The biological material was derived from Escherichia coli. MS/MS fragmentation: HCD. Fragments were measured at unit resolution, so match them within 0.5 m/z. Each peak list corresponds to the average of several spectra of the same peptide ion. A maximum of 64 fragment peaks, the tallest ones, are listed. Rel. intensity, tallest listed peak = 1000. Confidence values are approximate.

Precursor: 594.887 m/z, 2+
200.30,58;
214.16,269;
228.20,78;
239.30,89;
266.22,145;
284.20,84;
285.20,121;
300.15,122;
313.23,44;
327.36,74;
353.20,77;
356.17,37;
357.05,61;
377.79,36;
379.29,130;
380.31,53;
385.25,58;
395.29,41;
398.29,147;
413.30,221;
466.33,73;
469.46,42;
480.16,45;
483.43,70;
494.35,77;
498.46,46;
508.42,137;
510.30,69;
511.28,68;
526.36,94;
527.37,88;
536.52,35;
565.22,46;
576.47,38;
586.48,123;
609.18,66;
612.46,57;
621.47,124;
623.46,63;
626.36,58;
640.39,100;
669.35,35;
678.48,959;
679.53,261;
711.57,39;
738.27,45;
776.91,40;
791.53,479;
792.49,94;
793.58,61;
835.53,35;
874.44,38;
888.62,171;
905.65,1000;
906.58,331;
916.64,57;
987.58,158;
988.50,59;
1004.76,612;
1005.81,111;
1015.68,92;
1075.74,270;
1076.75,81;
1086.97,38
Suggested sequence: LAVNIGLEIL[+6.0201]K
Confidence: high, 99%
Mods: a heavy SILAC label on L10; Elemental formula: C49[13C]6H99N13O15; Cleavages seen: 8 of 10; Protein's organism: Escherichia coli; Order not shown by the fragments: I9-K11
Fragment ions: 905.65 = y8; 678.48 = y6; 1004.76 = y9; 791.53 = y7; 906.58 = y8 M+1; 1075.74 = y10; 679.53 = y6 M+1; 888.62 = y8-NH3; 987.58 = y9-NH3; 398.29 = b4; 266.22 = y2 or b3-H2O; 508.42 = y4; 379.29 = y3; 621.47 = y5; 1005.81 = y9 M+1; 284.20 = b3; 1076.75 = y10 M+1; 494.35 = b5-NH3; 483.43 = a5; 988.50 = y9-NH3 M+1